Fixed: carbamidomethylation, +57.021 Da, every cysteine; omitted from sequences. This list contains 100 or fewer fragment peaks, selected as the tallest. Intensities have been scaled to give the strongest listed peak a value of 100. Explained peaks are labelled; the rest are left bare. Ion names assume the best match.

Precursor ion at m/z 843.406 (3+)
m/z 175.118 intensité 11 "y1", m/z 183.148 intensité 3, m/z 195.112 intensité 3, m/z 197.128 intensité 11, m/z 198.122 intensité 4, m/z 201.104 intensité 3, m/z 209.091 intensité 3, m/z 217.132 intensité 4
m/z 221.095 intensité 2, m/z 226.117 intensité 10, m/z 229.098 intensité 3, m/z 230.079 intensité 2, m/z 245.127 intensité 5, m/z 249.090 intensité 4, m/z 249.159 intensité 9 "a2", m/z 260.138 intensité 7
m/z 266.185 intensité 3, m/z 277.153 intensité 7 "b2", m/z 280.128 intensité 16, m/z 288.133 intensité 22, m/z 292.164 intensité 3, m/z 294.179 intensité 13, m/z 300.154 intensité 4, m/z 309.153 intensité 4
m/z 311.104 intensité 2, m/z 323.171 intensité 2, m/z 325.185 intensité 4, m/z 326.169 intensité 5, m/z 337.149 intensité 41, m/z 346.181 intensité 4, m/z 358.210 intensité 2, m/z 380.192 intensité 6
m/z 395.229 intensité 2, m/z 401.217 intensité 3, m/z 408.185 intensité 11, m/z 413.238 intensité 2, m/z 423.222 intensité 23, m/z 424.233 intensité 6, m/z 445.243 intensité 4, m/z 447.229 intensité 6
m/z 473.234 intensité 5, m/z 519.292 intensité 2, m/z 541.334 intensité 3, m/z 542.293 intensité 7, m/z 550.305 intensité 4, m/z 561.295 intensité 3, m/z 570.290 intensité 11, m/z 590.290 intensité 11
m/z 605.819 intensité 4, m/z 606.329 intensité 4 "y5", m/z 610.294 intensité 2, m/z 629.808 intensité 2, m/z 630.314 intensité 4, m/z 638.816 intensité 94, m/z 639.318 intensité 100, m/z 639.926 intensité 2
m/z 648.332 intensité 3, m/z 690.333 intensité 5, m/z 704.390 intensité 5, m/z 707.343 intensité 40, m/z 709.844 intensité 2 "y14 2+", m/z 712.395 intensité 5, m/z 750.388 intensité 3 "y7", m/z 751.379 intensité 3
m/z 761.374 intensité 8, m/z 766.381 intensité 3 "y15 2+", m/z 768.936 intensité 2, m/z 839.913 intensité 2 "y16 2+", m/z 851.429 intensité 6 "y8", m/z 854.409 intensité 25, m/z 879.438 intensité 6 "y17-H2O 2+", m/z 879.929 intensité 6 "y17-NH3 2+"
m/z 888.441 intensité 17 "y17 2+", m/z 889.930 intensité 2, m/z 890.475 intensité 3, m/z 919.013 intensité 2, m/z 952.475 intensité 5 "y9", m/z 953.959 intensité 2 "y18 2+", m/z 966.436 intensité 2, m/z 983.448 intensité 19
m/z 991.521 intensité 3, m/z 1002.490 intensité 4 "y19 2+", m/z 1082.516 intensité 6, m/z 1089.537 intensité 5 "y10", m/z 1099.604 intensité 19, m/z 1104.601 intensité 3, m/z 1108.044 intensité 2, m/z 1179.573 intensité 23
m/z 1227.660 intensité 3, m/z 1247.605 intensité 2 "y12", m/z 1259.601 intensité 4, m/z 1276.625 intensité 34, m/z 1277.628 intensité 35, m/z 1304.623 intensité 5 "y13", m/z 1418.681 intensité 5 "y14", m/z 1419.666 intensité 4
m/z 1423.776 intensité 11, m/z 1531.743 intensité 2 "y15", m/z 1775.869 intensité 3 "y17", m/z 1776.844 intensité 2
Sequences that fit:
- LYM[+15.9949]TPMPFLNGGTHTTGSGLNFR: more likely than not, 75%
- LYMTPM[+15.9949]PFLNGGTHTTGSGLNFR: less likely, 10%
From protein: Plastocyanin-like domain-containing protein (NITMOv2_3660, A0A0K2GHG0); Neutral mass: 2527.196 Da

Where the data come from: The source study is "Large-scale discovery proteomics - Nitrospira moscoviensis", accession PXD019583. Taxonomy: Nitrospira moscoviensis. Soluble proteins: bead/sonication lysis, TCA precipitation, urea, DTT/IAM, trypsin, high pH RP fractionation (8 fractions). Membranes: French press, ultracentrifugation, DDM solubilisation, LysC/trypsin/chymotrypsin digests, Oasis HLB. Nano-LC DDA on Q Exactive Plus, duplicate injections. Experimental condition: run type: fraction series; strain: M-1; genome: NZ_CP011801.1; material: cells; medium: NOB mineral salts medium with nitrite; setting: membrane bioreactor, steady state; extract: soluble protein fraction, high pH reversed-phase fractionated; fraction: high pH fraction 8. Digested with trypsin.